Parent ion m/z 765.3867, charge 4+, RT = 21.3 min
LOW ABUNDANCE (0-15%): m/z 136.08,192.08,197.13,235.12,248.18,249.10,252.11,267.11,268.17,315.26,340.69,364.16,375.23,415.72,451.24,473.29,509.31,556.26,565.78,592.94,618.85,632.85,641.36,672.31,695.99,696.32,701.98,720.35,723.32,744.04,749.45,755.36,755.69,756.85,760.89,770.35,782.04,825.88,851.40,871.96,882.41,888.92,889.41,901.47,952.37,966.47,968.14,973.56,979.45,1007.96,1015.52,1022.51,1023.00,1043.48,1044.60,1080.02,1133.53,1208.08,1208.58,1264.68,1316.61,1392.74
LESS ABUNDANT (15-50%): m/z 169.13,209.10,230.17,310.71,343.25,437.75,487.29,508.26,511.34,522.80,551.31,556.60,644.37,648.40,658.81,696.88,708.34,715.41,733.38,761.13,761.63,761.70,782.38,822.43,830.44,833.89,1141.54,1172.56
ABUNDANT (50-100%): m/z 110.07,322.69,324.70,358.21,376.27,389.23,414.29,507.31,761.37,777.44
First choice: (+229.16)-LAPHEPVAGYQHNVGEDNADAHMK(+229.16)
Match probability: 99%
Monoisotopic mass: 3057.5132 Da
Precursor error: +1.5 ppm
Bond coverage: 21 of 23
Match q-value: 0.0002
Observed mass: 3057.518 Da
Order taken from the database: H12-N13, G15-E16
Peak labels: 110.07 is imm. H, 136.08 is imm. Y, 169.13 is int PV-28, 197.13 is int PV, 209.10 is int AH, 230.17 is whole tag, 235.12 is int PH, 249.10 is int HE-18, 252.11 is int HN, 267.11 is int HE, 268.17 is int PVA, 315.26 is a1, 322.69 is y3^2, 324.70 is b4^2, 343.25 is b1, 358.21 is y4^2, 364.16 is int PHE, 376.27 is y1, 389.23 is b5^2, 414.29 is b2, 415.72 is y5^2, 437.75 is b6^2, 451.24 is y6^2, 487.29 is b7^2, 507.31 is y2, 508.26 is y7^2, 511.34 is b3, 522.80 is b8^2, 551.31 is b9^2, 556.26 is y13^3, 556.60 is y13^3 M+1, 565.78 is y8^2, 632.85 is b10^2, 644.37 is y3, 648.40 is b4, 658.81 is y10^2, 672.31 is y16^3, 695.99 is y17^3, 696.32 is y17^3 M+1, 696.88 is b11^2, 708.34 is y11^2, 715.41 is y4, 749.45 is a5, 756.85 is y12-17^2, 760.89 is prec-18^4, 761.13 is prec-17^4, 761.37 is y19^3, 777.44 is b5, 782.04 is b20^3, 782.38 is b20^3 M+1, 822.43 is b13^2, 830.44 is y5, 833.89 is y13^2, 851.40 is b22^3, 871.96 is b14^2, 882.41 is y22^3, 888.92 is y14-18^2, 889.41 is y14-17^2, 901.47 is y6, 973.56 is b7, 979.45 is y15^2, 1007.96 is y16^2, 1015.52 is y7, 1022.51 is b17^2, 1023.00 is b17^2 M+1, 1043.48 is y17^2, 1044.60 is b8, 1141.54 is y19^2, 1172.56 is b20^2, 1208.08 is b21^2, 1208.58 is b21^2 M+1, 1264.68 is b10, 1316.61 is y10, 1392.74 is b11

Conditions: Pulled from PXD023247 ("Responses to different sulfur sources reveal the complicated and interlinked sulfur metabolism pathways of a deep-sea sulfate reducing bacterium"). The sample was obtained from Oceanidesulfovibrio marinus. Conditions of this sample: run type: fraction series; strain: CS1; material: cells. Peptides were produced with trypsin as the protease. Spectra were recorded on Q Exactive Plus using HCD fragmentation.